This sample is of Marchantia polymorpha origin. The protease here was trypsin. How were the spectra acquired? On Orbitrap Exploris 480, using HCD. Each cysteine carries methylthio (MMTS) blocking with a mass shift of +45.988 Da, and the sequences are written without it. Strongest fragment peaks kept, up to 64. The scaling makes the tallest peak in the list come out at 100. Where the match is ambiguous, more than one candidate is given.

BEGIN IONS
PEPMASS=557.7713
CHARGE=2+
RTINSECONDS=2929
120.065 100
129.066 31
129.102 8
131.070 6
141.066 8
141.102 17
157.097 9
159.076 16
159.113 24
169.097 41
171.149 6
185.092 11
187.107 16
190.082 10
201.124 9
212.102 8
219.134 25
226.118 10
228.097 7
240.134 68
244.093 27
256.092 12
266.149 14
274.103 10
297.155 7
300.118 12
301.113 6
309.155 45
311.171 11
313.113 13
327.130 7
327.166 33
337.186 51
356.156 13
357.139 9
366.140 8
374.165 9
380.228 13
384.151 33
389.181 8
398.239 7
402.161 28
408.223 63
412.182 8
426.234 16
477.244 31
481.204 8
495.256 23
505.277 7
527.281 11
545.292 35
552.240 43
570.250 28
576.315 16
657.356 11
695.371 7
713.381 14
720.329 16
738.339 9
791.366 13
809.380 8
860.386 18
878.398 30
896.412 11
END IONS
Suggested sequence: GADGTPAPAASVT
Conf.: confident, 99%
Mods: none
Elemental formula: C46H75N13O19
Monoisotopic mass: 1113.5302 Da
Error: -1.9 ppm
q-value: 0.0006
Termini: one end was not made by the enzyme
Ion assignments: 120.065 -> y1, 129.066 -> b2, 201.124 -> y2-H2O, 219.134 -> y2, 240.134 -> APA internal, 244.093 -> b3, 256.092 -> DGT-H2O internal, 266.149 -> PAP internal, 274.103 -> DGT internal, 301.113 -> b4, 311.171 -> APAA internal, 327.166 -> GTPA internal, 337.186 -> PAPA internal, 374.165 -> a5, 384.151 -> b5-H2O, 402.161 -> b5, 408.223 -> PAPAA internal, 426.234 -> PAASV internal, 481.204 -> b6-H2O, 495.256 -> PAPAAS internal, 527.281 -> y6-H2O, 545.292 -> y6, 552.240 -> b7-H2O, 570.250 -> b7, 695.371 -> y8-H2O, 713.381 -> y8, 720.329 -> b9-H2O, 738.339 -> b9, 791.366 -> b10-H2O, 809.380 -> b10, 878.398 -> b11-H2O, 896.412 -> b11